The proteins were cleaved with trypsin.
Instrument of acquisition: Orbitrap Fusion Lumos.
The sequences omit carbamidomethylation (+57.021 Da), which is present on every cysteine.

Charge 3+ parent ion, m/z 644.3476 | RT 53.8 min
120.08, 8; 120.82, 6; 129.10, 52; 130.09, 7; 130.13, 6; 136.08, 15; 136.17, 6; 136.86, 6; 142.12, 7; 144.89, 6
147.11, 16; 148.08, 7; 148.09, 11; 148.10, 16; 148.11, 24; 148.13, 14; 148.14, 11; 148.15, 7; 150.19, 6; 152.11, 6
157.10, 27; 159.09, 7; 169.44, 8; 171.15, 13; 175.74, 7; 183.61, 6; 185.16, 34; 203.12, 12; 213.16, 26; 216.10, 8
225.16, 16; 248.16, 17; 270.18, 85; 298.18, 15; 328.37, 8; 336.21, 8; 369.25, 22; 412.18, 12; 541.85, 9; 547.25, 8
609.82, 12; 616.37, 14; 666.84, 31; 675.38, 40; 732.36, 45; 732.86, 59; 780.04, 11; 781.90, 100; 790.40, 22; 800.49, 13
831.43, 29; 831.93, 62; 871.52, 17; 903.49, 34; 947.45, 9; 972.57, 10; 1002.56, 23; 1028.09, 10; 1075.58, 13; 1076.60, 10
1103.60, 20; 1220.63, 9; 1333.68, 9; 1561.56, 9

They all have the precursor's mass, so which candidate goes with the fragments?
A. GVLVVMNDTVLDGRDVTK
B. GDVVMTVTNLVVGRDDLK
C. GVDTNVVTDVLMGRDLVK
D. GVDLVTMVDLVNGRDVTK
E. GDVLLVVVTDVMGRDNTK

Answer: A

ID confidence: 0.99
Peak identities: {"a2": 129.10, "y1-17": 130.09, "y1": 147.11, "b2": 157.10, "internal VL-28": 185.16, "internal VL": 213.16, "y2": 248.16, "b3": 270.18, "b4": 369.25, "y11^2+": 609.82, "y12^2+": 666.84, "y6": 675.38, "y13^2+": 732.36, "y13^2+ isotope": 732.86, "y14^2+": 781.90, "y7": 790.40, "y15^2+": 831.43, "y8": 903.49, "y9": 1002.56, "y10": 1103.60}